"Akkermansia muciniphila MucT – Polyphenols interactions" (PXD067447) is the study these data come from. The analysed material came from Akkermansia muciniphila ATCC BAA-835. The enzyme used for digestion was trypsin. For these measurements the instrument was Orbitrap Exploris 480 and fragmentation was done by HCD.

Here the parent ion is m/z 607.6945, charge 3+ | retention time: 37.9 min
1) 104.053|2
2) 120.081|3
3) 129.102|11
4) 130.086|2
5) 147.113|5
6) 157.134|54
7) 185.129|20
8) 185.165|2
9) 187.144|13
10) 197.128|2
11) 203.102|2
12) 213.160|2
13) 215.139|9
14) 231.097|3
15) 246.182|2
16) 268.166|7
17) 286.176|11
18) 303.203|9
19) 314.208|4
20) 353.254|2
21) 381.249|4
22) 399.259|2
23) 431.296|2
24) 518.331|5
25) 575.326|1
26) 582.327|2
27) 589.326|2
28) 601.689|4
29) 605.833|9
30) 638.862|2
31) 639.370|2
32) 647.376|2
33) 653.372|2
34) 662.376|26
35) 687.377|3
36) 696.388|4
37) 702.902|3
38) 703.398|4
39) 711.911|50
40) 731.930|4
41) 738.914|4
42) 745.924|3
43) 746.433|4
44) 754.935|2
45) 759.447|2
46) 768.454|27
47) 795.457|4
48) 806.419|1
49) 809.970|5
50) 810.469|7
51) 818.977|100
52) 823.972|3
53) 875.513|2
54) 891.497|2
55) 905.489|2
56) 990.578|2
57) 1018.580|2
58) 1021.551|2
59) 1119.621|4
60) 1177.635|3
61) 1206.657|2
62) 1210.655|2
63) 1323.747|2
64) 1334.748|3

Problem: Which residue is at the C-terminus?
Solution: Lysine, i.e. K.

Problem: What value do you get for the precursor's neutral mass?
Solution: The expression (m/z − 1.00728) × 3 evaluates to 1820.062 Da.

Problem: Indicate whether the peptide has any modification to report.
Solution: The answer is no.

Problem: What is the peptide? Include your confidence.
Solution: AITLVIYRMLESKGVK (0.99)

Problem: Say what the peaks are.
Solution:
104.053 imm(M)
129.102 y(1)-H2O
130.086 y(1)-NH3
147.113 y(1)
157.134 a(2)
185.129 b(2)
185.165 int(LV-CO)
187.144 int(IT-CO)
197.128 int(IT-H2O)
213.160 int(LV)
215.139 int(IT)
246.182 y(2)
268.166 b(3)-H2O
286.176 b(3)
303.203 y(3)
314.208 int(TLV)
381.249 b(4)-H2O
399.259 b(4)
431.296 y(4)
518.331 y(5)
601.689 parent-H2O+++
605.833 y(10)++
647.376 y(6)
653.372 y(11)-H2O++
662.376 y(11)++
687.377 b(12)-NH3++
702.902 y(12)-H2O++
703.398 y(12)-NH3++
711.911 y(12)++
759.447 y(13)-H2O++
768.454 y(13)++
809.970 y(14)-H2O++
810.469 y(14)-NH3++
818.977 y(14)++
875.513 y(15)++
891.497 y(8)
1210.655 y(10)
1323.747 y(11)